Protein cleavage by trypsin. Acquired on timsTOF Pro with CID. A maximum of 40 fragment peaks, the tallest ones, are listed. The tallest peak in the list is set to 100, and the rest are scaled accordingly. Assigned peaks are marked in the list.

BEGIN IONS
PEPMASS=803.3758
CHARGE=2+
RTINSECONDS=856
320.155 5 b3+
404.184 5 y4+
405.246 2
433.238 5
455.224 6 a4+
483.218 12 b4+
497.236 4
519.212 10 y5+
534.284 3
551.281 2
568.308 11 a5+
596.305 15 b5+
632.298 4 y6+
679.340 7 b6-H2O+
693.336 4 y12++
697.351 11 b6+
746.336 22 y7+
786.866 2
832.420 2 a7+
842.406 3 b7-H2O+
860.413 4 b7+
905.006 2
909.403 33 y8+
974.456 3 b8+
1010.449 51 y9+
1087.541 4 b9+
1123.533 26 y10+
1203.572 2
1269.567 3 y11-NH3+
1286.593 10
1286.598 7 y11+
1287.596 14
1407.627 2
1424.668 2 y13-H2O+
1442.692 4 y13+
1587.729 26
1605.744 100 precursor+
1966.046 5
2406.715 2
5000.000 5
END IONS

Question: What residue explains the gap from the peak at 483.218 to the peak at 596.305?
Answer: They sit 113.087 apart, and that matches leucine or isoleucine (L/I) (residue mass 113.084).

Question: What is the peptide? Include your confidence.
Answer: YGVYLTYNLDGGDR - confident

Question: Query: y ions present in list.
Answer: y4, y5, y6, y7, y8, y9, y10, y11, y12 and y13.

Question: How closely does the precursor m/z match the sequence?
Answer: Error in ppm: -6.2 (calculated m/z 803.3808).

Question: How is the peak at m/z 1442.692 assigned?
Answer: Ion: y13+. m/z: 1442.692. Corresponds to the last 13 residues (GVYLTYNLDGGDR), charge 1+.

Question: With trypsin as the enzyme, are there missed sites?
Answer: Count: 0.